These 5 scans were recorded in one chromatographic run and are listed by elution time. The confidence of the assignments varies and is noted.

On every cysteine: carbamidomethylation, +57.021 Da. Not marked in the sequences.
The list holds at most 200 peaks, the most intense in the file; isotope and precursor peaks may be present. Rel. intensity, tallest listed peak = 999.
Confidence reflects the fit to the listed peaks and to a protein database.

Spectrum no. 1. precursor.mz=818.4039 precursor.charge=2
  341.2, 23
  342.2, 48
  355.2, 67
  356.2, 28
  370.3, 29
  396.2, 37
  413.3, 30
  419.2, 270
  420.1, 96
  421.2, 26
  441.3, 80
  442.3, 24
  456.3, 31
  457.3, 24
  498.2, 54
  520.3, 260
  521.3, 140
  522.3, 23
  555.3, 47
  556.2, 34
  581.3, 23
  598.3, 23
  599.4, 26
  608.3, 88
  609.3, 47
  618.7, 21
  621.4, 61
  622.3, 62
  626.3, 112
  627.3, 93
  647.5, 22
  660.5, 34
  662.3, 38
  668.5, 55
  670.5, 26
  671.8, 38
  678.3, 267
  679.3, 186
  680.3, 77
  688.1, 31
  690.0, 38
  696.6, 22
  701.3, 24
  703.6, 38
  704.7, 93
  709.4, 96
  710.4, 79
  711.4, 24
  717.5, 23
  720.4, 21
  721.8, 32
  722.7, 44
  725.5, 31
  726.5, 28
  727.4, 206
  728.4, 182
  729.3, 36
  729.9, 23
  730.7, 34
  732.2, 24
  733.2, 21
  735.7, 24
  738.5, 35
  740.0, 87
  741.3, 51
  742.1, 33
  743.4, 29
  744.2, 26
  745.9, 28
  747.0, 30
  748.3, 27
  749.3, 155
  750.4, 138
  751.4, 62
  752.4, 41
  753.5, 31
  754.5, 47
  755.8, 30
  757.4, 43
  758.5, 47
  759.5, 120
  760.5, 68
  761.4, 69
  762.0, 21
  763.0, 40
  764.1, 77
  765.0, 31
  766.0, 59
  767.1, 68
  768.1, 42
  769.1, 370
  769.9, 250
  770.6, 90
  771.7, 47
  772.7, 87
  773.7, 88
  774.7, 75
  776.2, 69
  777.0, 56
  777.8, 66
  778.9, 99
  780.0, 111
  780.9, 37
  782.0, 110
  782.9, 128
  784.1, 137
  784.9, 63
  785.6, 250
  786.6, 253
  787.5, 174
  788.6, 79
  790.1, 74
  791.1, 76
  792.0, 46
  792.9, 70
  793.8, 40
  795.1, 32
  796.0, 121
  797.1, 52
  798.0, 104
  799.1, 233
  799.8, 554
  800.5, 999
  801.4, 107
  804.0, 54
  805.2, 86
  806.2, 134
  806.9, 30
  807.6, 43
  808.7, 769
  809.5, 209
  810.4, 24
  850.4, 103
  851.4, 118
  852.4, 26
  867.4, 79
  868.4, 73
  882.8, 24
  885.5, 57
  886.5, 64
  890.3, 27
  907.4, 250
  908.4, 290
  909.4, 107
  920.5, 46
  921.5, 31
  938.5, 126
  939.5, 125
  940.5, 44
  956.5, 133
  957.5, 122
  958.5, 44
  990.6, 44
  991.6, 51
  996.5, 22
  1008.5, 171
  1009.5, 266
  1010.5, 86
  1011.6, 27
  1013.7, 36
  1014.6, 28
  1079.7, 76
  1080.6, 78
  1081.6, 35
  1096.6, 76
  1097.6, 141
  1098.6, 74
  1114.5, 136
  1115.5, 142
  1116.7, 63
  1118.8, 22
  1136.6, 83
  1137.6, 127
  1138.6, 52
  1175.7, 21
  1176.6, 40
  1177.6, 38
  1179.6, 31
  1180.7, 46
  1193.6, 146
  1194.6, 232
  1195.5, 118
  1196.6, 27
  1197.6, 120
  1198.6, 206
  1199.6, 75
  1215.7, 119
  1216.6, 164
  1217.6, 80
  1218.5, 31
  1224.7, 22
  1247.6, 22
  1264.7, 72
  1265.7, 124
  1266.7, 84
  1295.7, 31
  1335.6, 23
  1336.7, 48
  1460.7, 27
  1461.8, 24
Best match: GVAAAAGGATGTAGTTPM[+15.9949]R isolated at M+2
Assignment confidence: very strong, 99%
Next best: nothing close
PTMs: oxidation on M18; Share of listed intensity explained: 24%; Backbone bonds with an ion: 13 of 18
Peak labels:
  419.2 y3
  520.3 y4
  621.4 y5
  678.3 y6
  749.3 y7
  850.4 y8
  907.4 y9
  1008.5 y10
  1136.6 y12
  1193.6 y13
  1264.7 y14
  1335.6 y15
  370.3 b5
  441.3 b6
  498.2 b7
  555.3 b8
  626.3 b9
  727.4 b10
  885.5 b12
  956.5 b13
  1114.5 b15
  1215.7 b16
  1460.7 y17-NH3
  608.3 b9-H2O
  709.4 b10-H2O
  938.5 b13-H2O
  1197.6 b16-H2O
  342.2 a5
  808.7 precursor-H2O(2+)
  420.1 y3 13C
  442.3 b6 13C
  609.3 b9-H2O 13C
  1461.8 y17-NH3 13C

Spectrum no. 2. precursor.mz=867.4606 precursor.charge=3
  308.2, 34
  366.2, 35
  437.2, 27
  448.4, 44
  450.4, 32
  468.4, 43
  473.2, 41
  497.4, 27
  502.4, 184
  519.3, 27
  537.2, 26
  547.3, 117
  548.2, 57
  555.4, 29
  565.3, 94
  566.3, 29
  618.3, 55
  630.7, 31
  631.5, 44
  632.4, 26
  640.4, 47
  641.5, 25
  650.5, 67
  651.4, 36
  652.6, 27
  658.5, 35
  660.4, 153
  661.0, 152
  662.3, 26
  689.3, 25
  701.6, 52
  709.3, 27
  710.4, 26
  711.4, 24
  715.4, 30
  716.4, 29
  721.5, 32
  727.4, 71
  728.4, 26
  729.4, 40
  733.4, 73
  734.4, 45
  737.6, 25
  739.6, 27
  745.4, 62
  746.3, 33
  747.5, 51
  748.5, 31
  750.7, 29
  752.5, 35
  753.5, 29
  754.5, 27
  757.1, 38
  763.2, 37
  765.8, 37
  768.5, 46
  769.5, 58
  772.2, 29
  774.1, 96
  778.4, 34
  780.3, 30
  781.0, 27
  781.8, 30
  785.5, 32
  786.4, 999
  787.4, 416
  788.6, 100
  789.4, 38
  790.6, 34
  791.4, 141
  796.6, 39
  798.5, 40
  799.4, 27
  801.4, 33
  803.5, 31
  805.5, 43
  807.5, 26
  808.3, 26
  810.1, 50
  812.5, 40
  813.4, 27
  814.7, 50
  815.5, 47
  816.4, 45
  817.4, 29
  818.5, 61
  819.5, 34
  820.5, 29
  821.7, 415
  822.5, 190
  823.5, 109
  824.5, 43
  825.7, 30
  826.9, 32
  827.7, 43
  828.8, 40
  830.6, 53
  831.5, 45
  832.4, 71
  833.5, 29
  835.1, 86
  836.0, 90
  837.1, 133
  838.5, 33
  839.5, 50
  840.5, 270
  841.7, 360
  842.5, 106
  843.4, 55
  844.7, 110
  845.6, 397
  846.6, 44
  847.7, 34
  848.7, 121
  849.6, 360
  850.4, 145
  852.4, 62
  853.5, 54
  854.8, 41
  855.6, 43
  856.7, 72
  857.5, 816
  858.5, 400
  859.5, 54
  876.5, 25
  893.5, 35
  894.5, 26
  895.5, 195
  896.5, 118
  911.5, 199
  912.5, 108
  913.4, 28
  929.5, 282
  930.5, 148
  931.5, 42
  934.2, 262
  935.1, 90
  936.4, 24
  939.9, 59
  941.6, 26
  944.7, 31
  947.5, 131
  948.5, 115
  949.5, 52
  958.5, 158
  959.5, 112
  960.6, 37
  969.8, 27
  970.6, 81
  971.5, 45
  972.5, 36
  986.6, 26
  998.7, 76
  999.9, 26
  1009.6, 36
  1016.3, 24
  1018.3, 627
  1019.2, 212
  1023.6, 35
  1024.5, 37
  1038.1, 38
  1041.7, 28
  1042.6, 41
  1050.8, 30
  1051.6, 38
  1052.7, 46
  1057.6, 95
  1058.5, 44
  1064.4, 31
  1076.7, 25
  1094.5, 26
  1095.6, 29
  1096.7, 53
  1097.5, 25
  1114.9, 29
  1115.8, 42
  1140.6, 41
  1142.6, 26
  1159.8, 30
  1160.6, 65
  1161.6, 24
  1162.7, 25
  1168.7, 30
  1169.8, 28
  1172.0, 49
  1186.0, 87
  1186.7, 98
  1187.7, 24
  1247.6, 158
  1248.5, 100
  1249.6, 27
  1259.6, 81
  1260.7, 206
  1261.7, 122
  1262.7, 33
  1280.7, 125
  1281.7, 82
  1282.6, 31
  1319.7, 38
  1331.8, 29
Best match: unknown

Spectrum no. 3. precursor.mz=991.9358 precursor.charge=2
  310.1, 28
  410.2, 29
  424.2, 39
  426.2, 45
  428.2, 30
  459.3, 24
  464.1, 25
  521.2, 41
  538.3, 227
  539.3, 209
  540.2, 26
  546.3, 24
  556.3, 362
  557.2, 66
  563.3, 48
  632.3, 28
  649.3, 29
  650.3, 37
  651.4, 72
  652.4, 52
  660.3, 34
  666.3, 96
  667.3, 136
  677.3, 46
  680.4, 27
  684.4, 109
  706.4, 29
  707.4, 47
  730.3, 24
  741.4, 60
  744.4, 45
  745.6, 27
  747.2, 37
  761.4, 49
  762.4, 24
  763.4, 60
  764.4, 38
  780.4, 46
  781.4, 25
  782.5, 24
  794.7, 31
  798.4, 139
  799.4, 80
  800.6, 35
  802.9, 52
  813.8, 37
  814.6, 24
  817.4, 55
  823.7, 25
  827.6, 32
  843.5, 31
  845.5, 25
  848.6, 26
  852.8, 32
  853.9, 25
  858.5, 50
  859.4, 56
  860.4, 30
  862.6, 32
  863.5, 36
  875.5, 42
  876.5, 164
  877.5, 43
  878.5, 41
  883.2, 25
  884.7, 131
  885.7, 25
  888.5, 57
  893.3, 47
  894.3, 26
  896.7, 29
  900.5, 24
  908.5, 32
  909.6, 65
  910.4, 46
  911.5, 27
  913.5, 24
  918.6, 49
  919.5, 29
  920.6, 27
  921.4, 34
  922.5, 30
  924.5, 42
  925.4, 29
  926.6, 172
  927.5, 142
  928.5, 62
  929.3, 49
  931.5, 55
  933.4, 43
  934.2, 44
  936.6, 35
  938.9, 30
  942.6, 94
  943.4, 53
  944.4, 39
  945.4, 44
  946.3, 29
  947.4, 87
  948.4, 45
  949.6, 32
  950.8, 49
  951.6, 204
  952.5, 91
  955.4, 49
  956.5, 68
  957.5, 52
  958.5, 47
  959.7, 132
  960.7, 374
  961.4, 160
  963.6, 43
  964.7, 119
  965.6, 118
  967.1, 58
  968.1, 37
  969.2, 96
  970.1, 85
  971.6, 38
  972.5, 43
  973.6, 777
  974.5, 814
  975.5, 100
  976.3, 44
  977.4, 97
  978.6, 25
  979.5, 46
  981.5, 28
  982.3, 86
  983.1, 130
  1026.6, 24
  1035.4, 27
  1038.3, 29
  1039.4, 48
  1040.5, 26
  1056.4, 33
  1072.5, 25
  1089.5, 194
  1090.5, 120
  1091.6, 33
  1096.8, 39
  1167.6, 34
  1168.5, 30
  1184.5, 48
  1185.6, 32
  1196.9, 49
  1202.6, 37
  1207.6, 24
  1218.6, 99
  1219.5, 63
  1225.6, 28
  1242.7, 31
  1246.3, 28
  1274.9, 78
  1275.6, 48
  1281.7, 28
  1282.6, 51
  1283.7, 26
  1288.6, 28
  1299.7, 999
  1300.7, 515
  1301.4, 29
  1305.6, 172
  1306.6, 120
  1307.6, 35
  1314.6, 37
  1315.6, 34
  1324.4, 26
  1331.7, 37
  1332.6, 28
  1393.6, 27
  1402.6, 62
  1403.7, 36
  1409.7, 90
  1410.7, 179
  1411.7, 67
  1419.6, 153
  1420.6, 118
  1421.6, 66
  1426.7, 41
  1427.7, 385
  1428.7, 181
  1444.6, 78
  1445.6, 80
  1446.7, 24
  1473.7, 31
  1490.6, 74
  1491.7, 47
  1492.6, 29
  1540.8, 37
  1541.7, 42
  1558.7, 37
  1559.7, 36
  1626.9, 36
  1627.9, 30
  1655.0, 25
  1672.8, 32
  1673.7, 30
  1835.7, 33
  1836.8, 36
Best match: VDYNANSEYQM[+15.9949]INNYK isolated at M+1
Assignment confidence: very strong, 99%
Next best: nothing close
PTMs: oxidation on M11; Share of listed intensity explained: 28%; Backbone bonds with an ion: 13 of 15
Peak labels:
  310.1 y2
  424.2 y3
  538.3 y4
  651.4 y5
  798.4 y6
  926.6 y7
  1089.5 y8
  1218.6 y9
  1305.6 y10
  1419.6 y11
  1490.6 y12
  884.7 y14(2+)
  563.3 b5
  677.3 b6
  893.3 b8
  1056.4 b9
  1184.5 b10
  1444.6 b12
  1558.7 b13
  1672.8 b14
  1835.7 b15
  521.2 y4-NH3
  780.4 y6-H2O
  908.5 y7-H2O
  1072.5 y8-NH3
  1288.6 y10-NH3
  1402.6 y11-NH3
  1473.7 y12-NH3
  546.3 b5-NH3
  660.3 b6-NH3
  747.2 b7-NH3
  876.5 b8-NH3
  1039.4 b9-NH3
  1314.6 b11-NH3
  1427.7 b12-NH3
  649.3 a6
  982.3 precursor-H2O(2+)
  799.4 y6 13C
  877.5 b8-NH3 13C
  894.3 b8 13C
  1040.5 b9-NH3 13C
  1090.5 y8 13C
  1185.6 b10 13C
  1219.5 y9 13C
  1306.6 y10 13C
  1315.6 b11-NH3 13C
  1403.7 y11-NH3 13C
  1420.6 y11 13C
  1428.7 b12-NH3 13C
  1445.6 b12 13C
  1491.7 y12 13C
  1559.7 b13 13C
  1673.7 b14 13C
  1836.8 b15 13C

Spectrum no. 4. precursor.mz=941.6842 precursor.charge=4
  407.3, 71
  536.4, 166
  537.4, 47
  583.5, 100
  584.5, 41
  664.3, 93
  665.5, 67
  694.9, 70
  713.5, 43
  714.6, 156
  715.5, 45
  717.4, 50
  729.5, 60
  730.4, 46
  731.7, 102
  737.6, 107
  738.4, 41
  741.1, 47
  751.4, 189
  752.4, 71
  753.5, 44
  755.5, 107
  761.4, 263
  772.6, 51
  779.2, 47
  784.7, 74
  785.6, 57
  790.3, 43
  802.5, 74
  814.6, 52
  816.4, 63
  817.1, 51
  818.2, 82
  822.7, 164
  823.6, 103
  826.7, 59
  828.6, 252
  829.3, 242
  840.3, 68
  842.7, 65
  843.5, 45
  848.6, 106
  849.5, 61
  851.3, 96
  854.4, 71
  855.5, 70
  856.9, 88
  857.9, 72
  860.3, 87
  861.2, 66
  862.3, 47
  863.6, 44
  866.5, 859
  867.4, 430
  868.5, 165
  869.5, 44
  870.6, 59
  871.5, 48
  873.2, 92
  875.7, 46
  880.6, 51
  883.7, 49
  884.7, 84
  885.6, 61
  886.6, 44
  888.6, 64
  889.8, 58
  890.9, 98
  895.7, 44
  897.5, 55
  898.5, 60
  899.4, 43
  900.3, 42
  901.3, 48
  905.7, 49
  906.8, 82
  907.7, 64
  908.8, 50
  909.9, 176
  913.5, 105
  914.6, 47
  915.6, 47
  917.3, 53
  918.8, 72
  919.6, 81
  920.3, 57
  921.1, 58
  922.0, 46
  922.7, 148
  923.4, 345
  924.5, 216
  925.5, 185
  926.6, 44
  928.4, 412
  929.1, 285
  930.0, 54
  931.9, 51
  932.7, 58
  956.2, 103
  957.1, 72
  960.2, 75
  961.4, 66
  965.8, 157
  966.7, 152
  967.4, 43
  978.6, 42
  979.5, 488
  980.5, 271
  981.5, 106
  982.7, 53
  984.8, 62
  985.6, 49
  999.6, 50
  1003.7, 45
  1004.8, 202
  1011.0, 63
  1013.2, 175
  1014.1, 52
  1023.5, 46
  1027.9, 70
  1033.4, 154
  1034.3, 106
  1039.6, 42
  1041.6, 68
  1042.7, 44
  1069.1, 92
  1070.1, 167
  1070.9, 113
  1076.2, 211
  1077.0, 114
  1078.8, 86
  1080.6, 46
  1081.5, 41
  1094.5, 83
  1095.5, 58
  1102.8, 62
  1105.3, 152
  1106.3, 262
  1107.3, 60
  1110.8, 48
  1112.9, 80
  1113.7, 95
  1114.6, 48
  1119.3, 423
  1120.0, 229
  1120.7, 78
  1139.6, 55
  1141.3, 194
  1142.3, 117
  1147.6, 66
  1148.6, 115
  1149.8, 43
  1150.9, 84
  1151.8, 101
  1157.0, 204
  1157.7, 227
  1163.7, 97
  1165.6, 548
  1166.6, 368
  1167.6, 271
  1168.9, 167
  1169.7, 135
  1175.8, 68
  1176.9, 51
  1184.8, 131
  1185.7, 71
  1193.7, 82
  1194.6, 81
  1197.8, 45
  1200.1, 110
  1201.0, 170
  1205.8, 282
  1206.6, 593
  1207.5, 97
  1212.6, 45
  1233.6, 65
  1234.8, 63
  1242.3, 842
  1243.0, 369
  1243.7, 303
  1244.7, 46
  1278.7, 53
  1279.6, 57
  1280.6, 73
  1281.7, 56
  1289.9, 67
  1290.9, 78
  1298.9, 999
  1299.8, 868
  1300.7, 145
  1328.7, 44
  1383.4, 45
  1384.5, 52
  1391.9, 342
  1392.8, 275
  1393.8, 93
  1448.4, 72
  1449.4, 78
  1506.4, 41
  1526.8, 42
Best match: YVTEGCHTMIHQPEGGLNGQASDIWIDSQEIM[+15.9949]K isolated at M+3
Assignment confidence: strong, 90%
Next best: YVTEGCHTMIHQPEGGLN[+0.9840]GQASDIWIDSQEIM[+15.9949]K isolated at M+2 (very weak, 5%)
The extra dalton could be deamidation or an isotope peak.
PTMs: oxidation on M32; Share of listed intensity explained: 31%; Backbone bonds with an ion: 12 of 32
Peak labels for the leading candidate:
  407.3 y3
  536.4 y4
  664.3 y5
  751.4 y6
  866.5 y7
  979.5 y8
  1165.6 y9
  583.5 y9(2+)
  1278.7 y10
  956.2 b17(2+)
  1013.2 b18(2+)
  1141.3 b21(2+)
  1184.8 b22(2+)
  1242.3 b23(2+)
  1298.9 b24(2+)
  1391.9 b25(2+)
  928.4 b25(3+)
  1119.3 b30(3+)
  1148.6 y9-NH3
  829.3 b7-H2O
  537.4 y4 13C
  752.4 y6 13C
  867.4 y7 13C
  980.5 y8 13C
  1149.8 y9-NH3 13C
  1166.6 y9 13C

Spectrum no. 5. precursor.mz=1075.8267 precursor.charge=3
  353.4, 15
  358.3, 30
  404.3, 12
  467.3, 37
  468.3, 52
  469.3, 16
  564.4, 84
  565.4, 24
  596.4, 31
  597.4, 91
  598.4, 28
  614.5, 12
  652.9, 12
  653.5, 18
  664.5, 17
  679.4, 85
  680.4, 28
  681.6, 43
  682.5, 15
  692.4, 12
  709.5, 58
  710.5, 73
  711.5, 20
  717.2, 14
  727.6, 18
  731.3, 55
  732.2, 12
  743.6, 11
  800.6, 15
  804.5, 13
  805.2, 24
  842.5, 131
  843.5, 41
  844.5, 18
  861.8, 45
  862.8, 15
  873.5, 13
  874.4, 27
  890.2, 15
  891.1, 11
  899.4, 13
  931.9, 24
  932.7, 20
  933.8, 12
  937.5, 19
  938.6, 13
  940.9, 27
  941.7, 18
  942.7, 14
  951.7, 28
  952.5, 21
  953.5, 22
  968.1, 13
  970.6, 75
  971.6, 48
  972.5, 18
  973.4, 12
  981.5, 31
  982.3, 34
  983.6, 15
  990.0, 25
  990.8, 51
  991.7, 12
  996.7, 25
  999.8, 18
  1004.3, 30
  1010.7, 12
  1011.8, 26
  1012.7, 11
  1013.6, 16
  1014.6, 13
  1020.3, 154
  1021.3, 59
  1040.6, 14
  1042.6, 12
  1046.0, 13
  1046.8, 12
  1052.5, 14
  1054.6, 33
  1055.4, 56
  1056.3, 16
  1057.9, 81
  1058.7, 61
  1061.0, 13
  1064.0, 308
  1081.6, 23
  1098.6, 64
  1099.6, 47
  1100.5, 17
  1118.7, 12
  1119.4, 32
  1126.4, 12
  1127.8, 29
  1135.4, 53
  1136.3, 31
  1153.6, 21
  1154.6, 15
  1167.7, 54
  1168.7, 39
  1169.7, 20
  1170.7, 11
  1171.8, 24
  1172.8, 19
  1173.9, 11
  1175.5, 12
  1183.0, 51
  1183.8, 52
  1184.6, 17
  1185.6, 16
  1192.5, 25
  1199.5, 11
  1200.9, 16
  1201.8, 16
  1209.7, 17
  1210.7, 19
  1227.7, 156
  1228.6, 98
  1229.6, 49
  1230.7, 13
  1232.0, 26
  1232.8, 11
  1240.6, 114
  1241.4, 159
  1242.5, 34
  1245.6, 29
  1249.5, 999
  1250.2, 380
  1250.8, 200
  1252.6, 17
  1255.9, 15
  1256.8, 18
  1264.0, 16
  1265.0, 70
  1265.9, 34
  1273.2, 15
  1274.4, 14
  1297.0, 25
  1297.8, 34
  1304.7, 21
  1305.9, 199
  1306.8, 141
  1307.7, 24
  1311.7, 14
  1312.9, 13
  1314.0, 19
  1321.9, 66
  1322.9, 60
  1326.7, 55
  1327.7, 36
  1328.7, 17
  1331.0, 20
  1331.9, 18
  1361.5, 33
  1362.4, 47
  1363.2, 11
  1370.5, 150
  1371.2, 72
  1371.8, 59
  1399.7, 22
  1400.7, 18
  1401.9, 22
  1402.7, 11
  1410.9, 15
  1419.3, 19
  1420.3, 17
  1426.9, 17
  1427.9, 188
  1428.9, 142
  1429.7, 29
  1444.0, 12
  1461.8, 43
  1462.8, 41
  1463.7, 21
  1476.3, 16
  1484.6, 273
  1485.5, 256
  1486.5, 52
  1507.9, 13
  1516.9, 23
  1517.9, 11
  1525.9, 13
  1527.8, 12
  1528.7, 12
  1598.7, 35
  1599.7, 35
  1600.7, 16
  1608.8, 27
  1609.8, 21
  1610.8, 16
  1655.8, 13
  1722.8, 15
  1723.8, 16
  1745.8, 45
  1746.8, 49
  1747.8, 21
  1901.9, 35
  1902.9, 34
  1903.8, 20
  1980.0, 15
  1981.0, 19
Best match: QQLDELPMMVHGVFN[+0.9840]GTVEQQYDCTQR isolated at M+1
Assignment confidence: moderate, 80%
Next best: nothing close
Peak labels:
  564.4 y4
  679.4 y5
  842.5 y6
  970.6 y7
  1098.6 y8
  1227.7 y9
  1326.7 y10
  1020.3 y17(2+)
  1249.5 y21(2+)
  1370.5 y23(2+)
  1484.6 y25(2+)
  1064.0 b19(2+)
  953.5 y7-NH3
  1081.6 y8-NH3
  1240.6 y21-H2O(2+)
  1241.4 y21-NH3(2+)
  467.3 b4-H2O
  596.4 b5-H2O
  597.4 b5-NH3
  709.5 b6-H2O
  710.5 b6-NH3
  1167.7 b10-H2O
  1304.7 b11-H2O
  1427.9 y11 or y24(2+)
  565.4 y4 13C
  598.4 b5-NH3 13C
  680.4 y5 13C
  711.5 b6-NH3 13C
  843.5 y6 13C
  971.6 y7 13C
  1099.6 y8 13C
  1228.6 y9 13C
  1327.7 y10 13C

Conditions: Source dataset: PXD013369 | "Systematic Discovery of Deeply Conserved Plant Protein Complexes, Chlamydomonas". Sample source (organism): Chlamydomonas reinhardtii. Recorded for this sample: run type: fraction series; material: whole cells; fraction: 50. Protease: trypsin. Fragmentation mode: CID. Fragments were measured at unit resolution, so match them within 0.5 m/z.